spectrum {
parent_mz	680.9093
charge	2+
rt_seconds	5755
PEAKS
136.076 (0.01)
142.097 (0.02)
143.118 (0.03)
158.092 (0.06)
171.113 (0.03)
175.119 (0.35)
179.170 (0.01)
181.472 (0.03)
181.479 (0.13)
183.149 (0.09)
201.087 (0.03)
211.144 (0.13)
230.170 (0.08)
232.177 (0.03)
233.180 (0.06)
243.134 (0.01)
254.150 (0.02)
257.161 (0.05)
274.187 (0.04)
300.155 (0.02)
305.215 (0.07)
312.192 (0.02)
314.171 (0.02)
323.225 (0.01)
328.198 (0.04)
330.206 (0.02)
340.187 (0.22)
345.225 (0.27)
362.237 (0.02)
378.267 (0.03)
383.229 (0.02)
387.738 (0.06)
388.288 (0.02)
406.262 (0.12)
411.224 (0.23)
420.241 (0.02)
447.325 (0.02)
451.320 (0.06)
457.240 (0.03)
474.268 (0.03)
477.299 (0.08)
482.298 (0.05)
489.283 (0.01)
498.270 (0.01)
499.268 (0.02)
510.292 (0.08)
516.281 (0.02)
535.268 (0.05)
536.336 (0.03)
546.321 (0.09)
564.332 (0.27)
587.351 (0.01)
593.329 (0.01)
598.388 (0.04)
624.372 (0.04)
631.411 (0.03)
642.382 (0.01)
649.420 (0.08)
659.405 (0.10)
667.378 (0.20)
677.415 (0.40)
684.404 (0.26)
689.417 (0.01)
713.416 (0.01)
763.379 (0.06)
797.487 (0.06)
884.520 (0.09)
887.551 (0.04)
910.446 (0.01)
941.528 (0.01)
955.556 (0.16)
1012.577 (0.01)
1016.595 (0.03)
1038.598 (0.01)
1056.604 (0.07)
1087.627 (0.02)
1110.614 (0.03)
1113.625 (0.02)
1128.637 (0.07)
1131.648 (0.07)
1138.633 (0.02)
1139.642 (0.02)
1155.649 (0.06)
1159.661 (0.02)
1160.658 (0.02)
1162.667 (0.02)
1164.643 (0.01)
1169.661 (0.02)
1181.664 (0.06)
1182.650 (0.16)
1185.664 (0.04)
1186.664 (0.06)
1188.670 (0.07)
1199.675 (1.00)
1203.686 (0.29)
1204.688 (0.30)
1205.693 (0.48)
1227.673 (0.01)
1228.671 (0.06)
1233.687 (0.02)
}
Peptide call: [TMTpro]-TASIPLEAVR
Certainty: very strong
PTMs: a TMTpro tag on the N-terminus; Bonds covered: 9 of 9; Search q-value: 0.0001; From protein: Large ribosomal subunit protein mL38 (Mrpl38, Q8K2M0); Taxon: Mus musculus; Measured neutral mass: 1359.804 Da
Peak identities: 158.092 (y1-NH3); 175.119 (y1); 257.161 (y2-NH3); 274.187 (y2); 300.155 (int(EAV)); 305.215 (tag ion); 314.171 (int(LEA)); 328.198 (y3-NH3); 340.187 (int(PLE)); 345.225 (y3); 378.267 (a1); 406.262 (b1); 411.224 (int(PLEA)); 457.240 (y4-NH3); 474.268 (y4); 477.299 (b2); 510.292 (int(PLEAV)); 536.336 (a3); 546.321 (b3-H2O); 564.332 (b3); 587.351 (y5); 649.420 (a4); 659.405 (b4-H2O); 667.378 (y6-NH3); 677.415 (b4); 684.404 (y6); 797.487 (y7); 884.520 (y8); 887.551 (b6); 955.556 (y9); 1016.595 (b7); 1087.627 (b8)

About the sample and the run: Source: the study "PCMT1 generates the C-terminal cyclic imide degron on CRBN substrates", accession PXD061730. The study's record names Homo sapiens and Mus musculus. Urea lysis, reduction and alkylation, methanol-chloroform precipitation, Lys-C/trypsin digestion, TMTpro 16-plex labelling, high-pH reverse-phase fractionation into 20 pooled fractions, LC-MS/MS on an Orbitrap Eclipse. Recorded for this sample: run type: fraction series; material: hippocampus; tmt channels: wild type and Crbn knockout mice (4 each); fraction: 7. The proteins underwent trypsin digestion. Instrument = Orbitrap Eclipse; fragmentation = HCD.